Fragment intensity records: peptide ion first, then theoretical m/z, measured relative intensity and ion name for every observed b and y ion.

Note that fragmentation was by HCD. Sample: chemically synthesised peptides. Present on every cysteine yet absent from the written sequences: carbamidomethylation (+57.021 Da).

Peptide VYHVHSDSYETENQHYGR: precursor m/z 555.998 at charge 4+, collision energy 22
263.139 100 b2
318.666 30 b5^2+
362.182 20 b6^2+
387.686 40 y6^2+
395.204 40 y3
400.198 90 b3
419.696 150 b7^2+
452.207 30 y7^2+
463.212 80 b8^2+
502.731 140 y8^2+
529.222 40 y13^3+
532.263 110 y4
567.252 230 y9^2+
574.908 40 y14^3+
607.931 210 y15^3+
609.265 70 b10^2+
636.325 30 b5
648.784 130 y10^2+
653.617 999 y16^3+
692.300 230 y11^2+
707.972 370 y17^3+
749.813 40 y12^2+
774.364 30 y6
793.329 30 y13^2+
861.859 90 y14^2+

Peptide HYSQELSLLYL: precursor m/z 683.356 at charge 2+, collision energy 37
132.102 281 y1
295.165 999 y2
301.130 577 b2
379.677 127 b6^2+
423.193 141 b7^2+
516.220 239 b4
645.263 859 b5
758.347 436 b6
845.379 929 b7
958.463 830 b8
1071.547 366 b9

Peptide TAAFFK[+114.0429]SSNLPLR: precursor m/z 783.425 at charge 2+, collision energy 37
173.092 549 b2
175.119 180 y1
244.129 509 b3
288.203 30 y2
385.256 430 y3
391.198 70 b4
498.340 110 y4
514.796 40 y8^2+
588.330 40 y9^2+
612.383 80 y5
699.415 260 y6
786.447 999 y7
1028.585 529 y8
1175.653 450 y9
1322.722 170 y10
1393.759 80 y11

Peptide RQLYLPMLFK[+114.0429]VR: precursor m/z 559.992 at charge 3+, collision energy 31
175.119 70 y1
274.187 110 y2
281.161 30 b4^2+
285.167 10 b2
332.200 80 y4^2+
337.703 70 b5^2+
386.229 100 b6^2+
388.742 50 y5^2+
398.251 130 b3
502.789 310 y7^2+
516.325 250 y3
561.314 490 b4
663.394 709 y4
674.398 999 b5
776.478 579 y5
902.492 380 b7
907.518 230 y6
1004.571 340 y7
1015.576 100 b8
1117.655 10 y8

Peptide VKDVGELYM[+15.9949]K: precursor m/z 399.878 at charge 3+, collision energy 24
147.113 90 y1
228.171 40 b2
229.109 70 y3^2+
285.651 190 y4^2+
294.148 270 y2
314.669 130 b6^2+
343.198 100 b3
428.218 100 y7^2+
442.266 50 b4
457.212 999 y3
499.287 140 b5
549.779 320 y9^2+
570.296 509 y4
628.330 460 b6
699.338 60 y5
741.414 50 b7
756.360 50 y6
970.455 30 y8

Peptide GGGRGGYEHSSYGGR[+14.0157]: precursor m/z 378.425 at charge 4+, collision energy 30
115.050 150 b2
152.092 30 y3^2+
189.135 170 y1
193.101 20 b5^2+
233.624 10 y4^2+
246.156 210 y2
303.178 999 y3
328.173 40 b4
389.186 130 y7^2+
436.194 200 b9^2+
453.707 20 y8^2+
466.241 390 y4
479.710 80 b10^2+
485.224 200 y14^3+
523.226 20 b11^2+
553.273 509 y5
605.279 60 b7
640.305 759 y6
734.322 160 b8
777.364 50 y7

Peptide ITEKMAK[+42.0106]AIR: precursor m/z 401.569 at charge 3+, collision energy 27
175.119 90 y1
215.139 70 b2
288.203 40 y2
359.240 150 y3
366.215 10 y6^2+
430.263 500 y7^2+
494.784 160 y8^2+
529.346 160 y4
545.308 999 y9^2+
600.383 440 y5
731.423 659 y6
859.518 220 y7